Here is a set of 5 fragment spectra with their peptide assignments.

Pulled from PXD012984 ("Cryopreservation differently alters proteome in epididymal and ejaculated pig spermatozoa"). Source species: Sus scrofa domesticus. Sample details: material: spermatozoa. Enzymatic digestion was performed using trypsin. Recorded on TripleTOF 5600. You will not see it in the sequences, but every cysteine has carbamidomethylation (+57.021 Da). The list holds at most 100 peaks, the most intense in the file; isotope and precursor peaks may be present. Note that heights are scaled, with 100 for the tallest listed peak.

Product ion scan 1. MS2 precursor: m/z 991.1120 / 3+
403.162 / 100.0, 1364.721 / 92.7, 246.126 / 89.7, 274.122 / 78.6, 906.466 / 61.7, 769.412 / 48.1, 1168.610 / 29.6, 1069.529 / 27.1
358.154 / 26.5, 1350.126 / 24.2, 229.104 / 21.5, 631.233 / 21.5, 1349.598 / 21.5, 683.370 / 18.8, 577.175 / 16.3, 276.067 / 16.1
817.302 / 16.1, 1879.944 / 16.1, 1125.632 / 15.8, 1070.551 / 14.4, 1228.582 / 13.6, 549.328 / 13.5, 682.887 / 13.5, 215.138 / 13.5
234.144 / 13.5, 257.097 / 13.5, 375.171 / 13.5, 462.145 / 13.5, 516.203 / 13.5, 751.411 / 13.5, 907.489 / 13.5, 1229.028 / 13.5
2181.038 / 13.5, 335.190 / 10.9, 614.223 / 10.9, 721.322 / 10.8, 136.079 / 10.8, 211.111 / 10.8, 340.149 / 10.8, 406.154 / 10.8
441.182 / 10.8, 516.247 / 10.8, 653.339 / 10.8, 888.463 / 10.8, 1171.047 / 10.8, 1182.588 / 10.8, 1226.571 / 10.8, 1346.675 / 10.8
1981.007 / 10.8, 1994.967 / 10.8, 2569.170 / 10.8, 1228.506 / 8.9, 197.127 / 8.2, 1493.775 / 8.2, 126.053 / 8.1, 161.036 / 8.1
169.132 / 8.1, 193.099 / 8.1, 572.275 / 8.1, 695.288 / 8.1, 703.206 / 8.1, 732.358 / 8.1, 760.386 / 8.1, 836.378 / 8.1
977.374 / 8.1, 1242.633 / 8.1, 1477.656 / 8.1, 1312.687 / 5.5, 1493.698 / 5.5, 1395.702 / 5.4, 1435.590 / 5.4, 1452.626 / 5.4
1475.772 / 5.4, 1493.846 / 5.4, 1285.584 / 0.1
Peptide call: CLEIDCWDGSQNEPVVYHGYTLTSK
Confidence: 99%
Also possible: nothing close
Interpreted peaks: 234.144 y2, 335.190 y3, 549.328 y5, 769.412 y7, 906.466 y8, 1069.529 y9, 1168.610 y10, 1364.721 y12, 1493.775 y13, 1879.944 y17, 1994.967 y18, 2181.038 y19, 1171.047 y20^2+, 2569.170 y22, 1349.598 y23^2+, 274.122 b2, 403.162 b3, 516.247 b4, 977.374 b7, 751.411 y7-H2O, 888.463 y8-H2O, 1475.772 y13-H2O, 246.126 a2, 375.171 a3, 169.132 internal PV-CO, 197.127 internal PV, 215.138 internal TL, 276.067 internal DC, 358.154 internal YHG, 462.145 internal DCW, 577.175 internal DCWD, 653.339 internal PVVYHG, 136.079 immonium Y

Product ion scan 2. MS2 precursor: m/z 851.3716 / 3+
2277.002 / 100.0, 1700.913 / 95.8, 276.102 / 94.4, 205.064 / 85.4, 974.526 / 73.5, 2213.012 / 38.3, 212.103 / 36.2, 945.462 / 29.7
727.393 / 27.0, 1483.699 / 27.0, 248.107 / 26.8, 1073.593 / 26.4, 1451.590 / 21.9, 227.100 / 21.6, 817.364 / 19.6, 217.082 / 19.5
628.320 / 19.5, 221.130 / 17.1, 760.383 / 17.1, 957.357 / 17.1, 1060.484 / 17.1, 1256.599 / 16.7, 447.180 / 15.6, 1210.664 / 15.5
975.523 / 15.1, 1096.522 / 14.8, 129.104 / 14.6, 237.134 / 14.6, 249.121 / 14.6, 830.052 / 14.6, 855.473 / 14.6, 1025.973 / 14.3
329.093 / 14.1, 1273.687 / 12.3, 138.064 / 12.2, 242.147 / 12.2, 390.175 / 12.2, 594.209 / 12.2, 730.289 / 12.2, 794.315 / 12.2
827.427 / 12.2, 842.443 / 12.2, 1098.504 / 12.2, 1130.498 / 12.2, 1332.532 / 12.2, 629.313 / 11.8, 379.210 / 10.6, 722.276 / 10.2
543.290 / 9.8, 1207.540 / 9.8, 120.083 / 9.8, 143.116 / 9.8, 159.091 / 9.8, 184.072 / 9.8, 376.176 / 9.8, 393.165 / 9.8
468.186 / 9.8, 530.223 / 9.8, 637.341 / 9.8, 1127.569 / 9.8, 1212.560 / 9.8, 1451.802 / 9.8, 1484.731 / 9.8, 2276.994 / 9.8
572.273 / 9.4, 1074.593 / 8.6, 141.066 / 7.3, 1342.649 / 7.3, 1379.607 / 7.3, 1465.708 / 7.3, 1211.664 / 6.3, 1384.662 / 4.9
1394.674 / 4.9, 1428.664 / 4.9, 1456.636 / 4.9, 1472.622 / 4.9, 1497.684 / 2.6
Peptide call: M[+15.9949]GAPEYGM[+15.9949]AEYLFDKHTLGSSES
Confidence: 90%
Also possible: nothing close
Interpreted peaks: 817.364 y8, 945.462 y9, 1060.484 y10, 1207.540 y11, 1483.699 y13, 1025.973 y18^2+, 2277.002 y20, 205.064 b2, 276.102 b3, 722.276 b7, 217.082 y2-H2O, 1465.708 y13-H2O, 1130.498 y20-NH3^2+, 141.066 b2-CH4SO, 212.103 b3-CH4SO, 248.107 a3, 120.083 immonium F

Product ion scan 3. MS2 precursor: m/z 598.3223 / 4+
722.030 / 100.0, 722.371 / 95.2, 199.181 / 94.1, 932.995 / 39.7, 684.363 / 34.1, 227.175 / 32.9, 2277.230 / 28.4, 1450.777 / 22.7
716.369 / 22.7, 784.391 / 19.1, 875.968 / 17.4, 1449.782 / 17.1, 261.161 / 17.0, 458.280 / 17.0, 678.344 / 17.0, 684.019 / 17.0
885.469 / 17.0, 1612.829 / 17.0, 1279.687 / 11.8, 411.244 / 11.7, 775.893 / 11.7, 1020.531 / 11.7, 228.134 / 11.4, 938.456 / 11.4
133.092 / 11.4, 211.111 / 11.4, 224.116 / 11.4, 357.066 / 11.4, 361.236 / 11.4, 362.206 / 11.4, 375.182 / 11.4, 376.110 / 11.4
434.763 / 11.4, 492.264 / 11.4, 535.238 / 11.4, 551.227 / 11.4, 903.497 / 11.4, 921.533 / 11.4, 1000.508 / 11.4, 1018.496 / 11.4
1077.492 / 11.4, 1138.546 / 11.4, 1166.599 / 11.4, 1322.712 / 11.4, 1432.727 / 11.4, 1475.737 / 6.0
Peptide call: LINSVNHYGLLIDRFCLTGGK
Confidence: 90%
Also possible: nothing close
Interpreted peaks: 261.161 y3, 362.206 y4, 1166.599 y10, 1279.687 y11, 1449.782 y13, 1612.829 y14, 684.019 y18^3+, 722.030 y19^3+, 227.175 b2, 199.181 a2, 722.371 y19^3+ isotope, 1450.777 y13 isotope

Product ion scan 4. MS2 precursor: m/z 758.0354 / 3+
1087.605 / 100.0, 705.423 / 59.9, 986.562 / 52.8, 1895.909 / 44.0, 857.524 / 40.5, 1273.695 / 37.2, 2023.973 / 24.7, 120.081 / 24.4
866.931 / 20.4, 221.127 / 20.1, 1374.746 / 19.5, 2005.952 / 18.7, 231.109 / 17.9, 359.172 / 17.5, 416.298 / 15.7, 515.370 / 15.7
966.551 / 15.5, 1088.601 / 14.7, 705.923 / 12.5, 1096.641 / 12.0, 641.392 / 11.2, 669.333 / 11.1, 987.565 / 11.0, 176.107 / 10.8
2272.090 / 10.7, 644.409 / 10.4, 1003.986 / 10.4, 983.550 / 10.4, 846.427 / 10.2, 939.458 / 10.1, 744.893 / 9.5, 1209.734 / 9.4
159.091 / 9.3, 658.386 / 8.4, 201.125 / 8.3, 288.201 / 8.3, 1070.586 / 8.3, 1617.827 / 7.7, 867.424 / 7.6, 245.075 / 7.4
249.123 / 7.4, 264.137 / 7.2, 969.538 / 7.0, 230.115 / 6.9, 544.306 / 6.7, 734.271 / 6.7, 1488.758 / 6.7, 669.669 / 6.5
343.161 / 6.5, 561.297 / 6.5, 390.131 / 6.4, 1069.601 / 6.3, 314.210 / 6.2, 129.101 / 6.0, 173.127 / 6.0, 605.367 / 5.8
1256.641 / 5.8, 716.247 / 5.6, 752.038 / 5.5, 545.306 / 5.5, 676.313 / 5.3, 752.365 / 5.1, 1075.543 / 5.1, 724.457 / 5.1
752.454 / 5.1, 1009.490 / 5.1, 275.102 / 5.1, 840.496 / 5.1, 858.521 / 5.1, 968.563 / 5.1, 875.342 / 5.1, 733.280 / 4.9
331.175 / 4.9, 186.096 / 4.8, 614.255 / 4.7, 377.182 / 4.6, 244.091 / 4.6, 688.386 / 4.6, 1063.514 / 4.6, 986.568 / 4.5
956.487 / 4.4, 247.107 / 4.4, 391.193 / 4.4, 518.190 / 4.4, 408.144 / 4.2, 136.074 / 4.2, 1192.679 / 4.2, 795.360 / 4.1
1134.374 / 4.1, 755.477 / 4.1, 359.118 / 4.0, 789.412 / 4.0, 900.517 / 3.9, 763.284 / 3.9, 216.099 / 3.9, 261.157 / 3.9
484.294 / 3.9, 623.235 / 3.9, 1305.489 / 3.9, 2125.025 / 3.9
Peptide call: FTQYDENTWTEVNEVKLR
Confidence: 99%
Also possible: nothing close
Interpreted peaks: 288.201 y2, 416.298 y3, 515.370 y4, 644.409 y5, 857.524 y7, 986.562 y8, 1087.605 y9, 544.306 y9^2+, 1273.695 y10, 1374.746 y11, 1488.758 y12, 744.893 y12^2+, 1617.827 y13, 866.931 y14^2+, 1895.909 y15, 2023.973 y16, 2125.025 y17, 249.123 b2, 377.182 b3, 840.496 y7-NH3, 968.563 y8-H2O, 969.538 y8-NH3, 1069.601 y9-H2O, 1070.586 y9-NH3, 939.458 y15-H2O^2+, 2005.952 y16-H2O, 1003.986 y16-NH3^2+, 231.109 b2-H2O, 359.172 b3-H2O, 221.127 a2, 752.038 prec-H2O^3+, 2272.090 prec, 216.099 internal NT, 230.115 internal TQ, 244.091 internal EN, 245.075 internal DE, 343.161 internal EVN, 359.118 internal DEN, 390.131 internal YDE-H2O, 408.144 internal YDE, 120.081 immonium F, 136.074 immonium Y, 159.091 immonium W, 858.521 y7 isotope, 987.565 y8 isotope, 1088.601 y9 isotope

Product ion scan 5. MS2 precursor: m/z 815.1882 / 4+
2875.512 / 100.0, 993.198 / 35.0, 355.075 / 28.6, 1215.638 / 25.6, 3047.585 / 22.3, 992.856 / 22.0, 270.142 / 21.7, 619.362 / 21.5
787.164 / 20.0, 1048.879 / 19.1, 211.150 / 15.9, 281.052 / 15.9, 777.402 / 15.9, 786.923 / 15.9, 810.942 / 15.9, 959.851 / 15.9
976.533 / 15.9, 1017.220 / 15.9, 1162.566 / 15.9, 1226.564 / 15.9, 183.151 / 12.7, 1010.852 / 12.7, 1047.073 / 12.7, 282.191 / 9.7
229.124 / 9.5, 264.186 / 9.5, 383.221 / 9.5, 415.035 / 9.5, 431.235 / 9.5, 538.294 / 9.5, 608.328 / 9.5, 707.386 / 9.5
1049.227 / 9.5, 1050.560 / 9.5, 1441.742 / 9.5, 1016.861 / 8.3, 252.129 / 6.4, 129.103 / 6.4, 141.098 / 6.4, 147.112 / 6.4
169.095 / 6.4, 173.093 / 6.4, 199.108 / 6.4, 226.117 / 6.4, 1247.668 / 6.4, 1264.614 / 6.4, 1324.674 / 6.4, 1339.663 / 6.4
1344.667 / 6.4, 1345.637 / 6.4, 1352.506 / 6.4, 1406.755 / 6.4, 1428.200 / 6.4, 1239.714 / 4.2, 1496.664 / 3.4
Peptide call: LPATPLETGERPLGERVPEPGGQVASPLFSR
Confidence: 90%
Also possible: nothing close
Interpreted peaks: 619.362 y5, 1215.638 y12, 608.328 y12^2+, 1344.667 y13, 1441.742 y14, 1047.073 y20^2+, 2875.512 y27, 992.856 y28^3+, 3047.585 y29, 1048.879 y30^3+, 383.221 b4, 1324.674 y25-NH3^2+, 183.151 a2, 810.942 prec-NH3^4+, 270.142 internal PAT, 993.198 y28^3+ isotope